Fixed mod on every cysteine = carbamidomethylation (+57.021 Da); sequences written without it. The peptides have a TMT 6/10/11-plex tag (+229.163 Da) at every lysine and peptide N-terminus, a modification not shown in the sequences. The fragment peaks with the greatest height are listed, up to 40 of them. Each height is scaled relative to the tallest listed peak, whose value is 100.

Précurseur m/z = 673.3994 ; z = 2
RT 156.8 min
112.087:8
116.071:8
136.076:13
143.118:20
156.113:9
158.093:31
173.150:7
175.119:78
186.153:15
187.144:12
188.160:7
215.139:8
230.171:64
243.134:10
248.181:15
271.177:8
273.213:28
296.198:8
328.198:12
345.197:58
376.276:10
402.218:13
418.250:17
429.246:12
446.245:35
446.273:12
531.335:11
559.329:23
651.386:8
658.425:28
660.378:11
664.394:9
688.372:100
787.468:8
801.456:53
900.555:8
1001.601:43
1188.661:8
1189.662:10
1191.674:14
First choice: DTIELVTGIR, probability 0.99
PTMs: only the fixed ones; Precursor error: +2.0 ppm; Bonds covered: 7 of 9; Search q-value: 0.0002; Measured neutral mass: 1344.784 Da
Peak annotations: [(112.087, "imm(R-NH3)"), (158.093, "y1-NH3"), (175.119, "y1"), (187.144, "int TI-CO"), (215.139, "int TI"), (230.171, "whole tag"), (243.134, "int IE"), (271.177, "y2-NH3"), (328.198, "y3-NH3"), (345.197, "b1"), (418.250, "a2"), (429.246, "y4-NH3"), (446.245, "b2"), (446.273, "y4"), (531.335, "a3"), (559.329, "b3"), (658.425, "y6"), (660.378, "a4"), (664.394, "precursor-H2O^2"), (688.372, "b4"), (787.468, "y7"), (801.456, "b5"), (900.555, "y8"), (1001.601, "y9")]

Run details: The sample under study is from Emiliania huxleyi. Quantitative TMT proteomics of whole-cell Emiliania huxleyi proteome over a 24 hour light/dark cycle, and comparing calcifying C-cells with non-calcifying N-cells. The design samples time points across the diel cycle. Enzyme used for proteolysis: trypsin. Mass spectrometer Q Exactive HF, fragmentation HCD.